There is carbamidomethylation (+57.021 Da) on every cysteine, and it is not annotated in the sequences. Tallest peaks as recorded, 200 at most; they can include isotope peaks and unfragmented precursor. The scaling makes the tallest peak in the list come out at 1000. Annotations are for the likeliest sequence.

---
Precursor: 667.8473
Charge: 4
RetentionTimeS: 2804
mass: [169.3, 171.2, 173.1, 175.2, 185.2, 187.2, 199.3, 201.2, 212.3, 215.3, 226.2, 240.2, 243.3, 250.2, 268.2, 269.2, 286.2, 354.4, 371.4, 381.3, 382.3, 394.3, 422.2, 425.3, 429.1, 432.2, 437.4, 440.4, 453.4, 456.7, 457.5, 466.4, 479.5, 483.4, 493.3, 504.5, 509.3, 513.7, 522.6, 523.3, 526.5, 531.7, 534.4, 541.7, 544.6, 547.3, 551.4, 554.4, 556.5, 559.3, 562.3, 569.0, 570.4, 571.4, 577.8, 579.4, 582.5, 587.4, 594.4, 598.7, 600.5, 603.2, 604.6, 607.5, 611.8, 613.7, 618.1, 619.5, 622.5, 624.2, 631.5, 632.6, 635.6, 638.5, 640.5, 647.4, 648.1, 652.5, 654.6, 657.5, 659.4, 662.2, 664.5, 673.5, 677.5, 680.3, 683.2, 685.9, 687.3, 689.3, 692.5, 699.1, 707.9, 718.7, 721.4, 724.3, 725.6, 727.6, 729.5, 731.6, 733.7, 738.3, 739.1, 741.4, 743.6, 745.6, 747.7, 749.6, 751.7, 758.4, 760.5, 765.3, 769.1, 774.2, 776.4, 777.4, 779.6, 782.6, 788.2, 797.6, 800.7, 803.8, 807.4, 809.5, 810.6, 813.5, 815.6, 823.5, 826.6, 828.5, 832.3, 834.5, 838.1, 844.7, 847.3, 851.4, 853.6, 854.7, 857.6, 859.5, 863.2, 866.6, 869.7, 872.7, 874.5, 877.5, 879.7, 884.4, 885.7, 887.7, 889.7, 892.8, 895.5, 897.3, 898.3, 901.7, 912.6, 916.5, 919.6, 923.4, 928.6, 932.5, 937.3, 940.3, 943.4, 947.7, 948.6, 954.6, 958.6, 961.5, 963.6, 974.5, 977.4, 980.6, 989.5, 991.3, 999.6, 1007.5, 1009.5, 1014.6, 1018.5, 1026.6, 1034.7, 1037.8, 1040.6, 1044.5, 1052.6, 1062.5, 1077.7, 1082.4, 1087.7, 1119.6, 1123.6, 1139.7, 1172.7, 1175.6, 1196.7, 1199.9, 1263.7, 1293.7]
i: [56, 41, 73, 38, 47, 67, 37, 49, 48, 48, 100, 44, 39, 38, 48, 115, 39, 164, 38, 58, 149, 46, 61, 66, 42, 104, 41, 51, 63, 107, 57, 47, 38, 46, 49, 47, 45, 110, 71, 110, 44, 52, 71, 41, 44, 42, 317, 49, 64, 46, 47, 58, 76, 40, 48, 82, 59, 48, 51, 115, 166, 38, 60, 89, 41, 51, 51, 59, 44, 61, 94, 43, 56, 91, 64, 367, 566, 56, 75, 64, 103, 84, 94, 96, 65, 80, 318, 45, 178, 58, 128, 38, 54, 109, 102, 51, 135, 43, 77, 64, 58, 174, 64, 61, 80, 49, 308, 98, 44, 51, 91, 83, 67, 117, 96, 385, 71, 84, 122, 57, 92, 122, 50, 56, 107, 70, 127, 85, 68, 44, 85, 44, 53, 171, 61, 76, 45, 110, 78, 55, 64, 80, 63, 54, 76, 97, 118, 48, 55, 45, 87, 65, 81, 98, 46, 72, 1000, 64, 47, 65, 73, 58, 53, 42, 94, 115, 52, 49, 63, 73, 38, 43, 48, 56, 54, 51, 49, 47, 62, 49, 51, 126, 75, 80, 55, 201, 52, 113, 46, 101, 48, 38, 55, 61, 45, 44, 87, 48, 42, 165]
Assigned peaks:
171.2  b2
175.2  y1
422.2  b4
432.2  y13^3+
551.4  b5
600.5  y5
631.5  y19^3+ or b6-NH3
647.4  y13^2+
683.2  y14^2+
687.3  y6
747.7  y15^2+
777.4  b7
815.6  y7
832.3  b25^3+
854.7  y17^2+
874.5  b8
895.5  y8-NH3
912.6  y8
943.4  b9-H2O
961.5  b9
1044.5  b10-H2O
1062.5  b10
1139.7  y11
1175.6  b11
1196.7  y12
1293.7  y13
Call: AVNHEPEPSTLEAPGGGIPKSPSQLR
Assignment confidence: 99%
Modifications: none
Calculated monoisotopic mass: 2667.3616 Da
Taxon: Pogona vitticeps

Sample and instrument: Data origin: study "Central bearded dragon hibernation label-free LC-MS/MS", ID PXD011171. Taxonomy: Pogona vitticeps. The peptides come from proteins digested with trypsin. Instrument of acquisition: Orbitrap Fusion Lumos. Fragment masses are of low resolution, good to about 0.5 m/z.